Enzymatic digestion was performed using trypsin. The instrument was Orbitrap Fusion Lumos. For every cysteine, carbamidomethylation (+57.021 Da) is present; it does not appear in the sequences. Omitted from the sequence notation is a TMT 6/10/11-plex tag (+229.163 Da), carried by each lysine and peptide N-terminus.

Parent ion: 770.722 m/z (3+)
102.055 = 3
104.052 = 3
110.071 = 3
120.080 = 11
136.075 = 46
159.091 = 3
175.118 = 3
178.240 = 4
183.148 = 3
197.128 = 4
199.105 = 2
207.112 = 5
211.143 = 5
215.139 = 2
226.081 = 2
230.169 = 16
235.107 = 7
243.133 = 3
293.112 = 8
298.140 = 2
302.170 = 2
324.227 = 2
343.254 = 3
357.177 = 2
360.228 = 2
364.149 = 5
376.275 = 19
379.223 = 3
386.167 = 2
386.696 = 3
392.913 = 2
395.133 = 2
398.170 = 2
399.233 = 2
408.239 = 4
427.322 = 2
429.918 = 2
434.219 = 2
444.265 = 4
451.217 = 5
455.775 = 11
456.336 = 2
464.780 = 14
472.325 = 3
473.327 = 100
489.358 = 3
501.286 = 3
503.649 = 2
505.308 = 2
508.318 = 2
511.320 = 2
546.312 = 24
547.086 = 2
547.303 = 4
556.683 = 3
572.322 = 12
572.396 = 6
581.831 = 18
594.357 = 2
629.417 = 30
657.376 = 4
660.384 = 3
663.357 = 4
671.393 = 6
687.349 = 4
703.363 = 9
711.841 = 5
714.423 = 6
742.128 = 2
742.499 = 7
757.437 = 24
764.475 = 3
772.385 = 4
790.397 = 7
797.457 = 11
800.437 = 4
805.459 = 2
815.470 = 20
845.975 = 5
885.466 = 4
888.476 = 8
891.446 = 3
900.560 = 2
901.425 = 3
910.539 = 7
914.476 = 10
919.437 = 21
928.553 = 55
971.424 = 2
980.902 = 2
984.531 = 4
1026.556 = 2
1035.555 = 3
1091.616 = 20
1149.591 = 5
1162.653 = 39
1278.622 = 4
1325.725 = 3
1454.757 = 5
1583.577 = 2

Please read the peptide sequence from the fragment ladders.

Precursor record: m/z 770.722 | charge 3+ | neutral mass 2309.144 Da.

y-ion ladder, read starting at the C-terminus, from H2O plus a proton (19.018):
y1 175.118: +156.100 = R
y3 434.219: +259.101 = maybe C(+57.02) + V, or M + Q; order not shown
y4 547.303: +113.084 = L/I
y5 660.384: +113.081 = L/I
y6 757.437: +97.053 = P
y7 888.476: +131.039 = M
y8 1035.555: +147.079 = F
y9 1149.591: +114.036 = N
y10 1278.622: +129.031 = E
Remainder from the last y ion to MH+: 1031.53 = a gap, left open

b ladder, read from the N-terminal end, beginning with a proton (1.007):
b? 501.286: +500.279 = maybe D + R, after taking off the terminal +229.16; order not shown
b? 572.322: +71.036 = A
b? 703.363: +131.041 = M
b? 790.397: +87.034 = S
b? 919.437: +129.040 = E

Given the precursor mass, the b ion at 919.437 and the y ion at 1278.622 break bonds that are 113.10 apart: L/I

These singly charged ions give only part of the sequence: (500.279 Da)AMSELENFMPLL(259.101 Da)R. Each L may be isoleucine.

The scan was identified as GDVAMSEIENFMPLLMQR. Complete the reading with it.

500.279 = [TMT6plex]-GDV (calculated 500.280)
259.101 = MQ (calculated 259.099)
Its calculated mass is 2309.142 Da, and the precursor gives 2309.144.

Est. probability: 99%
Peaks accounted for: 757.437 [y6] | 919.437 [b7] | 230.169 [tag ion] | 572.322 [b4] | 120.080 [imm. F] | 703.363 [b5] | 888.476 [y7] | 790.397 [b6] | 1149.591 [y9] | 772.385 [b6-H2O] | 547.303 [y4] | 1278.622 [y10] | 687.349 [y11-H2O²⁺] | 1035.555 [y8] | 104.052 [imm. M] | 901.425 [b7-H2O] | 175.118 [y1] | 102.055 [imm. E] | 660.384 [y5] | 501.286 [b3] | 379.223 [y6²⁺] | 891.446 [a7] | 434.219 [y3]